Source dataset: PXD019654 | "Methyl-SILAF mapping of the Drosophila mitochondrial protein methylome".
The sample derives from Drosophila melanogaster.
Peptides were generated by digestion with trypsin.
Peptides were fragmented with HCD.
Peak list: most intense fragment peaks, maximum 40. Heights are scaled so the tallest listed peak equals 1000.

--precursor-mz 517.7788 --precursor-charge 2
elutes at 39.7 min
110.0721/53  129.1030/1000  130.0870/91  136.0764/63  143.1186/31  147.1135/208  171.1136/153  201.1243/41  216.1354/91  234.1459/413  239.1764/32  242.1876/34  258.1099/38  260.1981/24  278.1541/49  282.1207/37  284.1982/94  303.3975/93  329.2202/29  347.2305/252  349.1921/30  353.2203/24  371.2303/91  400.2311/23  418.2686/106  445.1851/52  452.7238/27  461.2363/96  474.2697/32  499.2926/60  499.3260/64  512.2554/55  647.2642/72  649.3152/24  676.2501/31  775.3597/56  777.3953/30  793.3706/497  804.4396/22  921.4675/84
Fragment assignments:
imm. H	110.0721
y1-H2O	129.1030
y1-NH3	130.0870
imm. Y	136.0764
y1	147.1135
b2	242.1876
y2	278.1541
int(GSH)	282.1207
y3	349.1921
int(GSHY)	445.1851
y8-NH3++	452.7238
y8++	461.2363
y4	512.2554
y5	649.3152
y7-H2O	775.3597
y7	793.3706
y8	921.4675
Interpretation: IKGSHYAMK (high)
PTMs: none
Formula: C46H75N13O12S
Precursor error: +5.0 ppm
Intensity explained: 57%
Backbone bonds with an ion: 7 of 8
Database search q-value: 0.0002
Source protein: Electron transfer flavoprotein-ubiquinone oxidoreductase (Etf-QO, Q7JWF1)
Species: Drosophila melanogaster
Observed mass: 1033.543 Da